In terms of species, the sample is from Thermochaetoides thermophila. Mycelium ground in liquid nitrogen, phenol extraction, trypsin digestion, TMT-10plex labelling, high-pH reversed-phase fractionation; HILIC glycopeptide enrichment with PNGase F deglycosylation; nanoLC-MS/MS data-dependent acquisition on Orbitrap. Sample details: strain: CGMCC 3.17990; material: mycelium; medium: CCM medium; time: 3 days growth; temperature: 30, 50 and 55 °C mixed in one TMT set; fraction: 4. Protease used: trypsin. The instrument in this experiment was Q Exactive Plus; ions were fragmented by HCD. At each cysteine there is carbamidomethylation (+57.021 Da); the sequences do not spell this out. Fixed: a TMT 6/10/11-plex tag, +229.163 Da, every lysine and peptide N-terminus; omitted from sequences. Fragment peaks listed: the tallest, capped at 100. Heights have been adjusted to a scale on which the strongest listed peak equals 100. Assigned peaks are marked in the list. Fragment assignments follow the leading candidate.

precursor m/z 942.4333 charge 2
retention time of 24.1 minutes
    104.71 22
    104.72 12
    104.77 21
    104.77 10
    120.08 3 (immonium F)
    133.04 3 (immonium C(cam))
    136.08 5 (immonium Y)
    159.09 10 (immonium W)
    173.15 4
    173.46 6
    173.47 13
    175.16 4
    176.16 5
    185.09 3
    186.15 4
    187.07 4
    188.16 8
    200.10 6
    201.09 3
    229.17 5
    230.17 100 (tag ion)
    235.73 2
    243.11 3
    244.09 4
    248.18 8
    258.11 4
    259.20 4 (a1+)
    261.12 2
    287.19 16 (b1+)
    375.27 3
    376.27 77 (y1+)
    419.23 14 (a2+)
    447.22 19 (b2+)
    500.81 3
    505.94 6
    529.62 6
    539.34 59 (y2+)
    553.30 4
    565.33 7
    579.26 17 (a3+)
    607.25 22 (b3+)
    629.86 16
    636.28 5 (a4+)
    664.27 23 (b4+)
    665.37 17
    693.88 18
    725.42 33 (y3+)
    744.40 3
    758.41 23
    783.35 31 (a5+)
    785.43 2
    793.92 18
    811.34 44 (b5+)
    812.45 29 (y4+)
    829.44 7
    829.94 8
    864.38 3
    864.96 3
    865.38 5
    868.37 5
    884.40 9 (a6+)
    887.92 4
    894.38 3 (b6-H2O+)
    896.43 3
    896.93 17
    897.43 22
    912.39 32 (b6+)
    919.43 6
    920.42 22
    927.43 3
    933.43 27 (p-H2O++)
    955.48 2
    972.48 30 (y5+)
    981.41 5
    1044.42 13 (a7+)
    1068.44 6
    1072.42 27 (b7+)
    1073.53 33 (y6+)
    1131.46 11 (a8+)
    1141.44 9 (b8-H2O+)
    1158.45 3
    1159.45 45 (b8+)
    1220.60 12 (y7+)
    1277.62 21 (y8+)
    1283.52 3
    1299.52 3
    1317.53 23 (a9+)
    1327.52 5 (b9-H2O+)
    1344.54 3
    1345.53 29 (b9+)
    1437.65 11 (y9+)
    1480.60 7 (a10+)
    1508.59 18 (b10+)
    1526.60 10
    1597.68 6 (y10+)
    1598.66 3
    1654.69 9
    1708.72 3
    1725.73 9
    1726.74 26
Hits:
  GCCGFTCSWYK, 0.99
Calculated mass: 1882.8570 Da; Error: -2.6 ppm; Intensity explained: 65%; Backbone bonds with an ion: 10 of 10; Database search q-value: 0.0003; Protein: Uncharacterized protein (CTHT_0047100, G0S9T5); Position in protein: 75-85; Organism: Chaetomium thermophilum